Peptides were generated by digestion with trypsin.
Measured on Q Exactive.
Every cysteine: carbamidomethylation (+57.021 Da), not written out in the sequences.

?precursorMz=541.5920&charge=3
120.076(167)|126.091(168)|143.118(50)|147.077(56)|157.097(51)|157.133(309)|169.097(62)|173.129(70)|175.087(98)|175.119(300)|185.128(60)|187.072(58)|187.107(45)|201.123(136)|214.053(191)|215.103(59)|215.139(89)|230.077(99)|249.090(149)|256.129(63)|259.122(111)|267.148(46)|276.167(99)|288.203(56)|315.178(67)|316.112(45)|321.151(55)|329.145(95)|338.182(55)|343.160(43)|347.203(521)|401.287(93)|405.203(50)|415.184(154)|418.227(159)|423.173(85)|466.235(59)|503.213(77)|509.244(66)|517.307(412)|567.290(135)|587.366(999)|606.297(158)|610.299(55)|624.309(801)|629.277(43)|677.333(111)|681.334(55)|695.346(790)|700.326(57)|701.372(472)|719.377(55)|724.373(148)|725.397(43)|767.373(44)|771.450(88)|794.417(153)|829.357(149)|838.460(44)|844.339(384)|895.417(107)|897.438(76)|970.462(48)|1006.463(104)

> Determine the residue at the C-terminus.
R (arginine).

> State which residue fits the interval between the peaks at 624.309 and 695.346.
The peaks are 71.037 apart, matching alanine (A) with residue mass 71.037.

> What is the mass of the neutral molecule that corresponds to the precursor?
1621.754 Da, i.e. (m/z − 1.00728) × 3.

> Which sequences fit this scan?
* VDLGEDAEVAGTQYR: high

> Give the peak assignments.
624.31: y5, 695.35: y6, 175.12: y1, 606.30: y5-H2O, 415.18: DLGE internal, 794.42: y7, 829.36: b8, 567.29: y4, 677.33: y6-H2O, 466.24: y3, 215.10: b2, 338.18: y2, 316.11: EDA internal, 187.11: a2, 629.28: b6

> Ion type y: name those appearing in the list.
y1, y2, y3, y4, y5, y6 and y7.

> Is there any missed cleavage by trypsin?
Zero missed sites.